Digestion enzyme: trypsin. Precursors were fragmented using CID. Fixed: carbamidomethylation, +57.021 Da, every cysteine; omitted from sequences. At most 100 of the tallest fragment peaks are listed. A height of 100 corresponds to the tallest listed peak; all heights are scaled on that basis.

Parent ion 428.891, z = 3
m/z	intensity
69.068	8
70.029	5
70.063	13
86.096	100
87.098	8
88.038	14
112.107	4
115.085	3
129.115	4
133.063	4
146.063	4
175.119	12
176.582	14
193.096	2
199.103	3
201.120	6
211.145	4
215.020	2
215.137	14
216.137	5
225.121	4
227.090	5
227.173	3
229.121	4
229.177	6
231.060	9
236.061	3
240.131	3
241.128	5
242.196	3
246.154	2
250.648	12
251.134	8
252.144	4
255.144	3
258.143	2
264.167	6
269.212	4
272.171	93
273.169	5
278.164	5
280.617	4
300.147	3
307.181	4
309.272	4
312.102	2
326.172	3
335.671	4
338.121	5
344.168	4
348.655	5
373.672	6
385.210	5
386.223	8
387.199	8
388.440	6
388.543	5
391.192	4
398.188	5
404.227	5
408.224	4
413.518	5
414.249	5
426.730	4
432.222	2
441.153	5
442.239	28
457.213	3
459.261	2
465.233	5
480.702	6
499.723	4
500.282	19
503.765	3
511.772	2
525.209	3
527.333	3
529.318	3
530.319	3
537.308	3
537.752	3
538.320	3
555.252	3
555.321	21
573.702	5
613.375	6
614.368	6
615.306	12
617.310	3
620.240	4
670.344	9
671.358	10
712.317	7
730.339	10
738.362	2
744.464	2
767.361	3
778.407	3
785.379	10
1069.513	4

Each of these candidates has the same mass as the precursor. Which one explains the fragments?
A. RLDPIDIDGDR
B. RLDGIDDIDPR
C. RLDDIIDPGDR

Answer: B (RLDGIDDIDPR).

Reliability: 99%
Peak annotations: 175.119 -> y1 | 272.171 -> y2 | 387.199 -> y3 | 500.282 -> y4 | 250.648 -> y4(2+) | 615.306 -> y5 | 730.339 -> y6 | 442.239 -> b4 | 555.321 -> b5 | 278.164 -> b5(2+) | 670.344 -> b6 | 785.379 -> b7 | 255.144 -> y2-NH3 | 712.317 -> y6-H2O | 499.723 -> y9-NH3(2+) | 537.308 -> b5-H2O | 767.361 -> b7-H2O | 129.115 -> a1 | 242.196 -> a2 | 527.333 -> a5 | 231.060 -> int(DD) | 326.172 -> int(IDP) | 70.063 -> imm(P) | 86.096 -> imm(L/I) | 88.038 -> imm(D) | 87.098 -> imm(L/I) iso1